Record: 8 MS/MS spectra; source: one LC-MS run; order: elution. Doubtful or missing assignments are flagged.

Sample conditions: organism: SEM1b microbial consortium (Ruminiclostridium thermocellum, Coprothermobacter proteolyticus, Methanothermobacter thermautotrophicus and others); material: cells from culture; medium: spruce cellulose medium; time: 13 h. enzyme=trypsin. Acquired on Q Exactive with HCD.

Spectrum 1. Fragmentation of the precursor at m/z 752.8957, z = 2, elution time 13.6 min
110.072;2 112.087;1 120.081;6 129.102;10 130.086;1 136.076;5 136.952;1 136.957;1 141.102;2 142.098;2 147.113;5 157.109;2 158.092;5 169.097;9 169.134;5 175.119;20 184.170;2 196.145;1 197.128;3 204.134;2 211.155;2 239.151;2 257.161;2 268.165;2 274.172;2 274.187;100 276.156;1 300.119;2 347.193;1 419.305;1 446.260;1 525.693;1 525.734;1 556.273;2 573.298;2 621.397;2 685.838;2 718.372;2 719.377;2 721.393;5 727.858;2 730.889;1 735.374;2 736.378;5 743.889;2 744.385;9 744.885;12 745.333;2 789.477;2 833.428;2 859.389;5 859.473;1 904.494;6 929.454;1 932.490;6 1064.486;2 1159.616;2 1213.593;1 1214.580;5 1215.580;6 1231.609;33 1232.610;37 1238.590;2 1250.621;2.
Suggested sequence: RVGGATYQVPSDVR - 65%
Matched peaks:
110.072;2[none] 112.087;1[immonium R-NH3] 120.081;6[none] 129.102;10[none] 130.086;1[none] 136.076;5[immonium Y] 136.952;1[none] 136.957;1[none] 141.102;2[none] 142.098;2[none] 147.113;5[none] 157.109;2[y1-H2O] 158.092;5[y1-NH3] 169.097;9[none] 169.134;5[internal-VP-CO] 175.119;20[y1] 184.170;2[none] 196.145;1[none] 197.128;3[internal-VP] 204.134;2[none] 211.155;2[none] 239.151;2[b2-NH3] 257.161;2[y2-NH3] 268.165;2[none] 274.172;2[none] 274.187;100[y2] 276.156;1[none] 300.119;2[internal-PSD] 347.193;1[none] 419.305;1[none] 446.260;1[none] 525.693;1[none] 525.734;1[none] 556.273;2[y5-NH3] 573.298;2[y5] 621.397;2[none] 685.838;2[none] 718.372;2[none] 719.377;2[none] 721.393;5[none] 727.858;2[none] 730.889;1[none] 735.374;2[none] 736.378;5[none] 743.889;2[precursor-H2O²⁺] 744.385;9[precursor-NH3²⁺] 744.885;12[precursor-NH3²⁺ 13C] 745.333;2[none] 789.477;2[none] 833.428;2[b8] 859.389;5[none] 859.473;1[none] 904.494;6[a9] 929.454;1[none] 932.490;6[b9] 1064.486;2[none] 1159.616;2[none] 1213.593;1[b12-H2O] 1214.580;5[b12-NH3] 1215.580;6[b12-NH3 13C] 1231.609;33[b12] 1232.610;37[b12 13C] 1238.590;2[none] 1250.621;2[none].

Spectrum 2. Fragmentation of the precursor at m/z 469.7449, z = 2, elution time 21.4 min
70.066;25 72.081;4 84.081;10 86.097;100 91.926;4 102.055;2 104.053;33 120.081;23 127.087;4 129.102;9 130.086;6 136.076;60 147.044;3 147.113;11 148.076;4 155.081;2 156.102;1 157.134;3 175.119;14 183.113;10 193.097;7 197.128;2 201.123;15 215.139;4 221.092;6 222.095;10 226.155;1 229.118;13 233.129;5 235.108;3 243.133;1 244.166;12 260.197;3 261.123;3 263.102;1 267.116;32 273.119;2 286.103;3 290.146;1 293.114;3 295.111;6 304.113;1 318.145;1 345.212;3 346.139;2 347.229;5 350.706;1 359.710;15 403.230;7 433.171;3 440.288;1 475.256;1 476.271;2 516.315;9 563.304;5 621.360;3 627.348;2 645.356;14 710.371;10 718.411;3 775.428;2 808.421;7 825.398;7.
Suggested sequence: LDFSESIK - 99%
Taxon: Acetivibrio thermocellus
Matched peaks:
70.066;25[none] 72.081;4[none] 84.081;10[immonium K-NH3] 86.097;100[immonium L/I] 91.926;4[none] 102.055;2[immonium E] 104.053;33[none] 120.081;23[immonium F] 127.087;4[none] 129.102;9[y1-H2O] 130.086;6[y1-NH3] 136.076;60[none] 147.044;3[none] 147.113;11[y1] 148.076;4[none] 155.081;2[none] 156.102;1[none] 157.134;3[none] 175.119;14[none] 183.113;10[none] 193.097;7[none] 197.128;2[none] 201.123;15[a2] 215.139;4[none] 221.092;6[none] 222.095;10[none] 226.155;1[none] 229.118;13[b2] 233.129;5[none] 235.108;3[none] 243.133;1[none] 244.166;12[none] 260.197;3[y2] 261.123;3[none] 263.102;1[none] 267.116;32[none] 273.119;2[none] 286.103;3[internal-SES-H2O] 290.146;1[none] 293.114;3[none] 295.111;6[none] 304.113;1[internal-SES] 318.145;1[none] 345.212;3[none] 346.139;2[none] 347.229;5[y3] 350.706;1[none] 359.710;15[none] 403.230;7[none] 433.171;3[none] 440.288;1[none] 475.256;1[none] 476.271;2[y4] 516.315;9[none] 563.304;5[y5] 621.360;3[none] 627.348;2[none] 645.356;14[none] 710.371;10[y6] 718.411;3[none] 775.428;2[none] 808.421;7[none] 825.398;7[y7].
Looks chimeric with: MYEILDR (2+), giving y1 175.12, y2 290.15, b2 295.11, y3 403.23, y4 516.32, y5 645.36, y6 808.42

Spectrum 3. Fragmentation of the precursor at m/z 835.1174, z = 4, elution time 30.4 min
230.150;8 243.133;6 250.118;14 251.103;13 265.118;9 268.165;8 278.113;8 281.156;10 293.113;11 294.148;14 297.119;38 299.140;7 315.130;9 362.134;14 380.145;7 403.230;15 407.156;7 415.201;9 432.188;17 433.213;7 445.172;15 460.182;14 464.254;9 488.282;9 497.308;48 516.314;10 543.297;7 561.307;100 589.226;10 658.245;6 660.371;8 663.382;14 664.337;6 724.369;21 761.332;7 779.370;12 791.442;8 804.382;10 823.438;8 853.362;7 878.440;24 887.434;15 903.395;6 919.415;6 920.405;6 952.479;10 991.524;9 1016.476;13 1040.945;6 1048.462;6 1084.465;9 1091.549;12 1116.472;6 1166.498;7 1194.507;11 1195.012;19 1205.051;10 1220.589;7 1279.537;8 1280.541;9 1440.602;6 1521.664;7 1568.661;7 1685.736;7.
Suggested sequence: no confident match

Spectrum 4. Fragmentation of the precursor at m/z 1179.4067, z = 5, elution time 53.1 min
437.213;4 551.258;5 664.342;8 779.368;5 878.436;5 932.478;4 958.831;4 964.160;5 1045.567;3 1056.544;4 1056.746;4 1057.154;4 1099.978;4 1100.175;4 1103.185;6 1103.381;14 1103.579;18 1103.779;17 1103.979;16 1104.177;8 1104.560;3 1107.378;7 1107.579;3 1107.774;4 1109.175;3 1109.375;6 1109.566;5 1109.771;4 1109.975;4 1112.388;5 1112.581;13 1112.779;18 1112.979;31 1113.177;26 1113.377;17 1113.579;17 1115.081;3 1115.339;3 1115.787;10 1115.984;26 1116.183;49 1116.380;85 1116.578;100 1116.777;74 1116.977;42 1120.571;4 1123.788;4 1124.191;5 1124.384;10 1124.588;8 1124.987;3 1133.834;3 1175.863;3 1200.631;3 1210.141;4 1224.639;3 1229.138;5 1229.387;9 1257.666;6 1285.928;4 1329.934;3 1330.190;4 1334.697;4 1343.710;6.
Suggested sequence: no confident match

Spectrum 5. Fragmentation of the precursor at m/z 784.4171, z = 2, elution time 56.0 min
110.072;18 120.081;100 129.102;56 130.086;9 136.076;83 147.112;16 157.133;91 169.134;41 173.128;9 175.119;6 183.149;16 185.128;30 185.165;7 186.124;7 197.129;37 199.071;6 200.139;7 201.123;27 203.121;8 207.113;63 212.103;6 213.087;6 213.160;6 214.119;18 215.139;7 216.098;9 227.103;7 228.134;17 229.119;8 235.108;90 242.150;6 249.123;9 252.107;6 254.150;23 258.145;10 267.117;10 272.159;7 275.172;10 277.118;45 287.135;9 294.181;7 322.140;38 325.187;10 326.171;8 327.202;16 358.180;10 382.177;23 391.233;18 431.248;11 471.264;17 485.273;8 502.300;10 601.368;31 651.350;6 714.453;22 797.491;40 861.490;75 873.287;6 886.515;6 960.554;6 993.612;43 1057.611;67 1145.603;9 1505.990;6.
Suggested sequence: SFFEPVPLM(ox)LPFK - 99%
Taxon: Acetivibrio thermocellus
Matched peaks:
110.072;18[none] 120.081;100[immonium F] 129.102;56[y1-H2O] 130.086;9[y1-NH3] 136.076;83[none] 147.112;16[y1] 157.133;91[none] 169.134;41[none] 173.128;9[none] 175.119;6[none] 183.149;16[none] 185.128;30[none] 185.165;7[none] 186.124;7[none] 197.129;37[none] 199.071;6[none] 200.139;7[none] 201.123;27[none] 203.121;8[none] 207.113;63[a2] 212.103;6[none] 213.087;6[none] 213.160;6[none] 214.119;18[none] 215.139;7[none] 216.098;9[none] 227.103;7[none] 228.134;17[none] 229.119;8[none] 235.108;90[b2] 242.150;6[none] 249.123;9[none] 252.107;6[none] 254.150;23[none] 258.145;10[none] 267.117;10[none] 272.159;7[none] 275.172;10[none] 277.118;45[none] 287.135;9[none] 294.181;7[y2] 322.140;38[none] 325.187;10[none] 326.171;8[internal-EPV] 327.202;16[none] 358.180;10[internal-PLM(ox)] 382.177;23[b3] 391.233;18[y3] 431.248;11[y7²⁺] 471.264;17[internal-PLM(ox)L] 485.273;8[none] 502.300;10[none] 601.368;31[none] 651.350;6[y5] 714.453;22[none] 797.491;40[y7-CH4SO] 861.490;75[y7] 873.287;6[none] 886.515;6[none] 960.554;6[y8] 993.612;43[y9-CH4SO] 1057.611;67[y9] 1145.603;9[none] 1505.990;6[none].

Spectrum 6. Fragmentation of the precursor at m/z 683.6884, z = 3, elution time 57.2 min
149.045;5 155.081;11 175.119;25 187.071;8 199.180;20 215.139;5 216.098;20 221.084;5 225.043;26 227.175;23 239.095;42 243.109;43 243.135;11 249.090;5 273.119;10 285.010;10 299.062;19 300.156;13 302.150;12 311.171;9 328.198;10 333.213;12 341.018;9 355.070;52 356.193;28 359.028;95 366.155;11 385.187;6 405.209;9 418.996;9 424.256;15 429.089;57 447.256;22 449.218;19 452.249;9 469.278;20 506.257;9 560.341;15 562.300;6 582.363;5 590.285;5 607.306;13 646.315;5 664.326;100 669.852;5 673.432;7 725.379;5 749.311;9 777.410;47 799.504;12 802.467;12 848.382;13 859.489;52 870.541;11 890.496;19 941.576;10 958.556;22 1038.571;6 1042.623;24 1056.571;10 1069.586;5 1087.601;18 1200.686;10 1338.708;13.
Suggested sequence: no confident match
Some peaks fit a peptide that may have been co-isolated: SQGVETM(ox)VLEVGELLNSVK (3+), giving b2 216.10, b3 273.12, y3 333.21, y4 447.26, y5 560.34, b7 749.31, y7 802.47, b8 848.38, y8 859.49, y9 958.56, y10 1087.60, y11 1200.69

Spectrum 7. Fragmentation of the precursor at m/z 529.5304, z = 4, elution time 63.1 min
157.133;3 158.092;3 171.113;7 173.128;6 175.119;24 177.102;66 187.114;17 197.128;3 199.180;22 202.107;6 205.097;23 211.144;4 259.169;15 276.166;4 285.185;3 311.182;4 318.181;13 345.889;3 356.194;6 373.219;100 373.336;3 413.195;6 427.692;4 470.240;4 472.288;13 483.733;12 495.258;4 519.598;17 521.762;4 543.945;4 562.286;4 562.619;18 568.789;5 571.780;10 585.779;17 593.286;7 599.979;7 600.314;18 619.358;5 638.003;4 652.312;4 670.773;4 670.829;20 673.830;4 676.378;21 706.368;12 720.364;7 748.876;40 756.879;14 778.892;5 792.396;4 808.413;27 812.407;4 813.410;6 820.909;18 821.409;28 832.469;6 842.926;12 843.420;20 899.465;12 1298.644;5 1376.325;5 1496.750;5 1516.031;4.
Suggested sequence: unknown

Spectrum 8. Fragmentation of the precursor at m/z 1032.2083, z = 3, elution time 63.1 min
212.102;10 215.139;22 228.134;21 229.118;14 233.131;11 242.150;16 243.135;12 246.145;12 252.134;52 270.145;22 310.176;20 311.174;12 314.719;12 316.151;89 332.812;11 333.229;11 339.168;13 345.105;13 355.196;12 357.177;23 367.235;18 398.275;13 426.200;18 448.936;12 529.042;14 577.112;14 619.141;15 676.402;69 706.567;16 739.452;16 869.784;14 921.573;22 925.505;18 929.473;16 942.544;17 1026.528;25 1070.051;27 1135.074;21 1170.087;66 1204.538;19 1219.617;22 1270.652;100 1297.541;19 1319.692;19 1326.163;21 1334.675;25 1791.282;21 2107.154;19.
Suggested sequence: no confident match